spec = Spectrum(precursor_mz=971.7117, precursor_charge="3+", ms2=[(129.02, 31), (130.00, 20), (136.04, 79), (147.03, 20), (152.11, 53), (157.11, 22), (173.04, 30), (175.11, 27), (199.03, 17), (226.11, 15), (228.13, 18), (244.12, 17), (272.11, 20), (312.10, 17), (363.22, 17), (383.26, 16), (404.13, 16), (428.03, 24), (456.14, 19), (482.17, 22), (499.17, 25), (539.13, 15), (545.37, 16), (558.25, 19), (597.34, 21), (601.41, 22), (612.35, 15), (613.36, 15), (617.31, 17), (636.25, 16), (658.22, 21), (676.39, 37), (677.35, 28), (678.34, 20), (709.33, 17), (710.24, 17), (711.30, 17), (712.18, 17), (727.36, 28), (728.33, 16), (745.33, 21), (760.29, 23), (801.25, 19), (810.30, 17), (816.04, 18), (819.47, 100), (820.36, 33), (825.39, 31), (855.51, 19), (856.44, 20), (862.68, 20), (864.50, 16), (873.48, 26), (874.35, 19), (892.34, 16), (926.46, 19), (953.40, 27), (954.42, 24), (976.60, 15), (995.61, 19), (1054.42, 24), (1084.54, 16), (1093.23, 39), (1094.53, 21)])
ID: RAS(ph)SDLDQASVS(ph)PSEEDSESPSESEK, 0.20 / RAS(ph)SDLDQASVSPSEEDSES(ph)PSESEK, 0.20 / RASS(ph)DLDQASVS(ph)PSEEDSESPSESEK, 0.15 / RASS(ph)DLDQASVSPSEEDSES(ph)PSESEK, 0.15
Measured neutral mass: 2912.113 Da
Assigned peaks (top candidate):
363.22  y3
676.39  y6
892.34  y8
1094.53  y10
228.13  b2
482.17  b4
597.34  b5
825.39  b7
953.40  b8
727.36  b7-H3PO4
855.51  b8-H3PO4
926.46  b9-H3PO4
612.35  b6-H3PO4 or y11++
728.33  b7-H3PO4 13C

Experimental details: Material from Mus musculus was analysed. Measured on Orbitrap Fusion Lumos. Fragment tolerance: 0.5 m/z.